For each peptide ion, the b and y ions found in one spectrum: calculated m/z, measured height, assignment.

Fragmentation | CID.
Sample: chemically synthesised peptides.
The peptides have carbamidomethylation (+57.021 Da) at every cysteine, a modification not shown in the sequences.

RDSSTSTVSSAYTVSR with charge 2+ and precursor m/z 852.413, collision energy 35
[
    272.135   108 <b2+>
    462.267   54 <y4+>
    547.247   54 <b5+>
    625.330   81 <y5+>
    634.279   54 <b6+>
    672.307   27 <b13++>
    696.367   81 <y6+>
    735.327   108 <b7+>
    765.358   54 <b15++>
    783.400   108 <y7+>
    834.395   1000 <b8+>
    870.432   216 <y8+>
    921.427   108 <b9+>
    969.500   162 <y9+>
    1008.459   81 <b10+>
    1070.548   135 <y10+>
    1079.496   243 <b11+>
    1157.580   135 <y11+>
    1242.560   189 <b12+>
    1258.627   81 <y12+>
    1343.607   81 <b13+>
    1345.659   108 <y13+>
    1432.691   514 <y14+>
    1442.676   108 <b14+>
    1529.708   216 <b15+>
    1547.718   216 <y15+>
]

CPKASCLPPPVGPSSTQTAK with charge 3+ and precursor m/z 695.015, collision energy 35
[
    258.091   10 <b2+>
    272.631   10 <b5++>
    386.186   20 <b3+>
    409.188   20 <b7++>
    410.214   40 <y8++>
    438.725   50 <y9++>
    447.256   10 <y4+>
    457.715   130 <b8++>
    488.259   20 <y10++>
    506.241   80 <b9++>
    536.785   30 <y11++>
    544.255   40 <b5+>
    548.304   30 <y5+>
    554.768   30 <b10++>
    585.312   70 <y12++>
    604.302   110 <b11++>
    632.812   200 <b12++>
    633.838   1000 <y13++>
    635.336   120 <y6+>
    681.339   40 <b13++>
    704.285   30 <b6+>
    722.368   30 <y7+>
    768.371   20 <b15++>
    770.395   10 <y15++>
    817.370   450 <b7+>
    818.895   130 <b16++>
    819.421   140 <y8+>
    876.442   110 <y9+>
    882.924   20 <b17++>
    914.422   30 <b8+>
    933.448   20 <b18++>
    968.966   20 <b19++>
    975.511   30 <y10+>
    1072.563   70 <y11+>
    1169.616   110 <y12+>
    1207.596   20 <b11+>
    1264.618   10 <b12+>
    1266.669   20 <y13+>
]

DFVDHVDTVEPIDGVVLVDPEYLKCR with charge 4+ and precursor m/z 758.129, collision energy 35
[
    483.247   100 <y7++>
    514.738   50 <b9++>
    540.761   40 <y8++>
    579.259   230 <b10++>
    590.295   240 <y9++>
    614.257   10 <b5+>
    625.001   720 <y16+++>
    627.786   60 <b11++>
    646.837   190 <y10++>
    668.015   120 <y17+++>
    684.328   60 <b12++>
    696.371   520 <y11++>
    701.038   30 <y18+++>
    713.325   20 <b6+>
    734.721   20 <y19+++>
    739.392   30 <y5+>
    741.841   50 <b13++>
    745.905   90 <y12++>
    770.352   30 <b14++>
    774.416   170 <y13++>
    806.086   20 <y21+++>
    819.886   120 <b15++>
    828.352   30 <b7+>
    831.930   290 <y14++>
    869.420   110 <b16++>
    888.472   90 <y15++>
    890.114   40 <y23+++>
    923.137   70 <y24+++>
    925.962   90 <b17++>
    929.400   100 <b8+>
    936.998   1000 <y16++>
    952.465   10 <b25+++>
    965.487   30 <y7+>
    975.496   30 <b18++>
    1001.519   260 <y17++>
    1028.468   130 <b9+>
    1051.054   20 <y18++>
    1080.514   10 <y8+>
    1157.511   240 <b10+>
    1159.091   70 <y20++>
]

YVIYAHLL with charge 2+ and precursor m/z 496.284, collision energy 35
[
    263.139   450 <b2+>
    365.218   60 <y6++>
    376.223   100 <b3+>
    382.245   30 <y3+>
    430.737   40 <b7++>
    453.282   80 <y4+>
    539.286   30 <b4+>
    616.345   290 <y5+>
    729.429   1000 <y6+>
    747.382   10 <b6+>
    828.498   20 <y7+>
    860.466   20 <b7+>
]

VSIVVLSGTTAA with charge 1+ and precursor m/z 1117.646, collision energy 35
[
    611.413   114 <b6+>
    620.325   143 <y7+>
    698.445   57 <b7+>
    719.393   57 <y8+>
    755.466   86 <b8+>
    818.462   57 <y9+>
    856.514   143 <b9+>
    957.562   229 <b10+>
    1028.599   1000 <b11+>
]

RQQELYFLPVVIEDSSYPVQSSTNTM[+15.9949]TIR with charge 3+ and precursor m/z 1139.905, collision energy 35
[
    389.251   10 <y3+>
    409.711   20 <b6++>
    536.286   30 <y4+>
    539.788   20 <b8++>
    577.777   20 <y10++>
    588.314   20 <b9++>
    637.334   40 <y5+>
    637.848   30 <b10++>
    655.352   40 <b5+>
    675.838   160 <y12++>
    687.382   80 <b11++>
    743.924   20 <b12++>
    751.377   50 <y6+>
    757.369   100 <y13++>
    800.885   20 <y14++>
    808.446   30 <b13++>
    818.416   60 <b6+>
    844.401   20 <y15++>
    852.424   80 <y7+>
    865.959   50 <b14++>
    909.475   40 <b15++>
    939.456   120 <y8+>
    952.991   60 <b16++>
    965.484   120 <b7+>
    966.436   80 <y17++>
    1022.978   30 <y18++>
    1026.488   260 <y9+>
    1034.523   270 <b17++>
    1072.512   40 <y19++>
    1078.568   300 <b8+>
    1083.049   40 <b18++>
    1122.047   90 <y20++>
    1154.547   120 <y10+>
    1170.573   110 <y21++>
    1175.621   20 <b9+>
    1196.613   130 <b20++>
    1227.115   20 <y22++>
    1240.129   50 <b21++>
    1253.615   20 <y11+>
    1274.689   100 <b10+>
    1283.645   30 <b22++>
    1300.649   20 <y23++>
    1334.169   80 <b23++>
    1350.668   1000 <y12+>
    1373.758   80 <b11+>
    1382.181   10 <y24++>
    1391.190   70 <b24++>
    1438.723   20 <y25++>
    1441.714   50 <b25++>
    1486.842   40 <b12+>
    1513.732   100 <y13+>
    1515.232   80 <b26++>
    1565.755   30 <b27++>
    1600.764   50 <y14+>
    1615.884   20 <b13+>
    1622.298   110 <b28++>
    1687.796   20 <y15+>
    1730.911   20 <b14+>
    1817.943   20 <b15+>
    1904.975   30 <b16+>
    1931.865   20 <y17+>
]

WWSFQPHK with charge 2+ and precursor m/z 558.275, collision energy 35
[
    284.172   20 <y2+>
    328.679   30 <y5++>
    373.166   280 <b2+>
    381.224   230 <y3+>
    460.198   40 <b3+>
    465.235   40 <y7++>
    485.222   100 <b7++>
    509.283   60 <y4+>
    607.266   20 <b4+>
    656.352   160 <y5+>
    735.325   50 <b5+>
    743.383   1000 <y6+>
    929.463   70 <y7+>
    969.437   130 <b7+>
]